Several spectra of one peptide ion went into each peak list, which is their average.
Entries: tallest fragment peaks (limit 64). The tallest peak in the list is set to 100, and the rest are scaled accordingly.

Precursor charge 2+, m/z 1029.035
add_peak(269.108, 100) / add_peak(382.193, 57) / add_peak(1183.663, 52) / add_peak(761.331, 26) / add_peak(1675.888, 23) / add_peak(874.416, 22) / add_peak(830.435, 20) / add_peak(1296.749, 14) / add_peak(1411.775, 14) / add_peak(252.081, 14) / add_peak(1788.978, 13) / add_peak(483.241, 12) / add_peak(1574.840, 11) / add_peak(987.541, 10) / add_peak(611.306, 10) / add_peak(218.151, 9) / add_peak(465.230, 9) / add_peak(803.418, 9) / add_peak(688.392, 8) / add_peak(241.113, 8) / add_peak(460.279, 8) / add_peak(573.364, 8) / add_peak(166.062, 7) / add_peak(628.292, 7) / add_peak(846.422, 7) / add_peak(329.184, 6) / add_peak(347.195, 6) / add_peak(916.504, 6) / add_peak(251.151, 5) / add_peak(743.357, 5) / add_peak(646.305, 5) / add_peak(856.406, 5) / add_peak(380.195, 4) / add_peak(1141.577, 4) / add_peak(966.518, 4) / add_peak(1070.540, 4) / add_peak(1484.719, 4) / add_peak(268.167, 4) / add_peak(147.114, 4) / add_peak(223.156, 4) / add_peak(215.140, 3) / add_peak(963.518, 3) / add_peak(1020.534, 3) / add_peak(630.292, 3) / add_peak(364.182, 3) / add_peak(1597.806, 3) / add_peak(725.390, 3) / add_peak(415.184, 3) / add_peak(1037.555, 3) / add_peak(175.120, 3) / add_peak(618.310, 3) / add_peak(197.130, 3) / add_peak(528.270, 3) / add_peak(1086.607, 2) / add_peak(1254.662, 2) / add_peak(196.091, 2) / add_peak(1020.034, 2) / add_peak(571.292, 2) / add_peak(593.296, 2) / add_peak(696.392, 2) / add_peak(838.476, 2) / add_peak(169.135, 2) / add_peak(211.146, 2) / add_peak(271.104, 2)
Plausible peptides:
  MHITYDLPVAIDDIIEAK | high, 99%
Modified residues: none
Theoretical neutral mass: 2056.0551 Da
Backbone bonds with an ion: 17 of 17
Protein match: L-threonine dehydratase catabolic TdcB (tdcB, P0AGF6)
Location: 1-18
Species: Escherichia coli
Order not shown by the fragments: none
Peak annotations: {"y1": 147.11, "y2": 218.15, "y3": 347.20, "y4": 460.28, "y5": 573.36, "y6": 688.39, "y7": 803.42, "y8": 916.50, "y9": 987.54, "y10": 1086.61, "y11": 1183.66, "y12": 1296.75, "y13": 1411.78, "y14": 1574.84, "y15": 1675.89, "y16": 1788.98, "y17^2": 963.52, "b2": 269.11, "b3": 382.19, "b4": 483.24, "b5": 646.31, "b6": 761.33, "b7": 874.42, "b9": 1070.54, "b10": 1141.58, "b10^2": 571.29, "b11": 1254.66, "b13": 1484.72, "b14": 1597.81, "y3-H2O": 329.18, "b3-H2O": 364.18, "b4-H2O": 465.23, "b5-H2O": 628.29, "b7-H2O": 856.41, "a2": 241.11, "a5": 618.31, "a7": 846.42, "precursor-H2O^2": 1020.03, "precursor-NH3^2": 1020.53, "PV-CO internal": 169.14, "PV internal": 197.13, "LP internal": 211.15, "IT internal": 215.14, "HI-CO internal": 223.16, "HI internal": 251.15, "PVA internal": 268.17, "AIDD internal": 415.18, "PVAIDD internal": 611.31}

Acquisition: Biological source: Escherichia coli. Fragmentation used: HCD.